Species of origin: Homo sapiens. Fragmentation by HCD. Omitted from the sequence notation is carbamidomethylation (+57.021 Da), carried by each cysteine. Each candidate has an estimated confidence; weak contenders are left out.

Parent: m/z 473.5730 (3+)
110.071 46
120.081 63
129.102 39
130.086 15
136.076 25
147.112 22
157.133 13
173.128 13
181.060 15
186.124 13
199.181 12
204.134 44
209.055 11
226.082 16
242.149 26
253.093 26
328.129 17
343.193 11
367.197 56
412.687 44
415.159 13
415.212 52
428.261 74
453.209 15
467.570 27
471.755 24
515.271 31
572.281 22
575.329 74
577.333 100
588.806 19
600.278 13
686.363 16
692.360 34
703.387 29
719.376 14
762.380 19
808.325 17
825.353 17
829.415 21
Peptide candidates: {"QNFSLHDPLYGK": 0.99}
Mods: none | Elemental formula: C65H95N17O19 | Calculated mass: 1417.6990 Da | Intensity explained: 66% | Bonds covered: 9 of 11 | From protein: Lysophospholipid acyltransferase LPCAT4 (LPCAT4, Q643R3) | Residues: 470-481 | Species: Homo sapiens | Neutral mass: 1417.697 Da | Residues whose order the peaks leave open: Q1-N2, P8-L9
Peak assignments:
  110.071 immonium H
  120.081 immonium F
  129.102 y1-18
  130.086 y1-17
  136.076 immonium Y
  147.112 y1
  186.124 y2-18
  204.134 y2
  226.082 b2-17
  253.093 HD internal
  367.197 y3
  412.687 b7-18^2+
  415.212 y7^2+
  453.209 SLHD internal
  467.570 p-18^3+
  471.755 y8^2+
  515.271 y9^2+
  572.281 b5-18
  577.333 y5
  588.806 y10^2+
  692.360 y6
  825.353 b7-17
  829.415 y7